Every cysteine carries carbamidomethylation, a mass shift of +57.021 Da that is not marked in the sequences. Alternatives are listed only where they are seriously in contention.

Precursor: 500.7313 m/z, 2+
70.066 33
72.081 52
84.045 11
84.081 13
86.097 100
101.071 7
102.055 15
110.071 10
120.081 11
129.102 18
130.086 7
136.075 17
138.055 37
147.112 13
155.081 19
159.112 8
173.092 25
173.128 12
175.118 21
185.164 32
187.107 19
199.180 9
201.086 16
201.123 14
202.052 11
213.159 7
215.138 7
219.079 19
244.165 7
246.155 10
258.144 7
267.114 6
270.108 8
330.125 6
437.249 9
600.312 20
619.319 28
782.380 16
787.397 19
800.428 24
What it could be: {"AM[Oxidation]YPFEAR": "99%"}
Formula: C45H65N11O13S
Intensity explained: 27%
Bonds covered: 4 of 7
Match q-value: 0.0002
From protein: Intersectin-1 (itsn1, A0A8M2BIP7)
Residues: 734-741
Peaks accounted for: y(1) +R 175.118, y(2) +A 246.155, y(5) +PFE 619.319, y(6) +Y 782.380, b(2) +AM[Oxidation] 219.079, b(2)-CH4SO 155.081, Imm-P 70.066, Imm-E-H2O 84.045, Imm-E 102.055, Imm-F 120.081, Imm-Y 136.075

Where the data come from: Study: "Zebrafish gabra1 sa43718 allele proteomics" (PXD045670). Sample source (organism): Danio rerio. Recorded for this sample: material: whole brain homogenate. The enzyme used for digestion was trypsin. Mass spectrometer: Q Exactive.